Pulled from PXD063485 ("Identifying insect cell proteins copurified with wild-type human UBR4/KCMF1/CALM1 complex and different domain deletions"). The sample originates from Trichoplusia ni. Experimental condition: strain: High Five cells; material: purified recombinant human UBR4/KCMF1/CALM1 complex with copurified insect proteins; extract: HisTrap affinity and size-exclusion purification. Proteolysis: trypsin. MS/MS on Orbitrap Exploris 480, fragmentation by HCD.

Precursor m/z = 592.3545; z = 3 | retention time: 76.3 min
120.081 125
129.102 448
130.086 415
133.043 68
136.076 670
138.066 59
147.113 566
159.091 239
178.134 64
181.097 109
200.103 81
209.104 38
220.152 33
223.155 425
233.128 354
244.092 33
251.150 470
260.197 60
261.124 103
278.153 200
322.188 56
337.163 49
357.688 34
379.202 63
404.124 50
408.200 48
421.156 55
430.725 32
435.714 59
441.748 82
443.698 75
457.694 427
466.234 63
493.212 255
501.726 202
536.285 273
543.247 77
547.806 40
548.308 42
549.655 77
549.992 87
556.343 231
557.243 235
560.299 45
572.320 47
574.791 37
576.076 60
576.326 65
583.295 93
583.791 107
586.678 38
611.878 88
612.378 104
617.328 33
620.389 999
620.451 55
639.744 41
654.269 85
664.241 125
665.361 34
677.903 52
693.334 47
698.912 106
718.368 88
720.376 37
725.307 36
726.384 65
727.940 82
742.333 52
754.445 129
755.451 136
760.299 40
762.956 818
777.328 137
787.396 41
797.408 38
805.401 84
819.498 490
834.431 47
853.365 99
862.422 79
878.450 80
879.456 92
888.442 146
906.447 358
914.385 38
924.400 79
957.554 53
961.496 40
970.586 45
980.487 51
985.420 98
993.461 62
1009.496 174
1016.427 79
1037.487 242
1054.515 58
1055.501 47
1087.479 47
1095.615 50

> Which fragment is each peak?
y1 +K 147.113
y2 +L 260.197
y8 970.586
y10(2+) +IR 620.389
y11(2+) +D 677.903
y13(2+) +AV 762.956
y14(2+) +L 819.498
b2 +HL 251.150
b3 +A 322.188
b5 +VD 536.285
y1-18 129.102
y1-17 130.086
y10-17(2+) 611.878
y13-17(2+) 754.445
a2 223.155
parent-17(3+) 586.678
y10-17(2+) iso1 612.378

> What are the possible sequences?
HLAVDIRMVNPRLLK, probability 0.99